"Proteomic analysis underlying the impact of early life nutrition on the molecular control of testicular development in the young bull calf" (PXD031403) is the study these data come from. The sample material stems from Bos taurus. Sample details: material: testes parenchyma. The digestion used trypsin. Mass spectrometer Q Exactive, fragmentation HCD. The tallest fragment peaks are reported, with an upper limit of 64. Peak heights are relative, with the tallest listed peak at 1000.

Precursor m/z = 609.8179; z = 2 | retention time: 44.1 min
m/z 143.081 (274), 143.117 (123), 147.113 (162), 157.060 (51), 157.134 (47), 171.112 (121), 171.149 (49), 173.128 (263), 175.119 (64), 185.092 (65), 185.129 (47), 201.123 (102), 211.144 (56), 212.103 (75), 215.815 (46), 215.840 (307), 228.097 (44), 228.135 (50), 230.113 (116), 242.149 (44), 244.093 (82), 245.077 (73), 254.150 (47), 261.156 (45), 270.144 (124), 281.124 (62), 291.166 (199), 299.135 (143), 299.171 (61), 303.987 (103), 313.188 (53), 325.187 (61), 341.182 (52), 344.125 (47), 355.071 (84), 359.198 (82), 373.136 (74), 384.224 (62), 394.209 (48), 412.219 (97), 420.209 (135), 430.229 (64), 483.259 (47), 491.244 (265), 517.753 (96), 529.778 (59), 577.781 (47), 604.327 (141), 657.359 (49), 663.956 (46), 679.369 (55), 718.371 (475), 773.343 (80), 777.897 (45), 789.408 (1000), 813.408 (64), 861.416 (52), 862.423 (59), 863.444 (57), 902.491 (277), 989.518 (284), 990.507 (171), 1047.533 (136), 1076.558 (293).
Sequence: AASSLANLAEGSK
Confidence: 99%
Explained intensity: 61%
Bonds covered: 10 of 12
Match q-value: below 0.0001
Source protein: WASH complex subunit 2A (WASHC2A, F1MTG3)
Residues the ladder does not order: G11-S12
Matched peaks: 147.113: y1; 291.166: y3; 420.209: y4; 491.244: y5; 604.327: y6; 718.371: y7; 789.408: y8; 902.491: y9; 989.518: y10; 1076.558: y11; 143.081: b2; 230.113: b3; 430.229: b5; 529.778: y11-H2O++; 212.103: b3-H2O; 299.135: b4-H2O; 412.219: b5-H2O; 483.259: b6-H2O; 157.134: int. LA-CO; 173.128: int. SL-CO; 185.129: int. LA; 201.123: int. SL; 228.135: int. NL; 299.171: int. LAN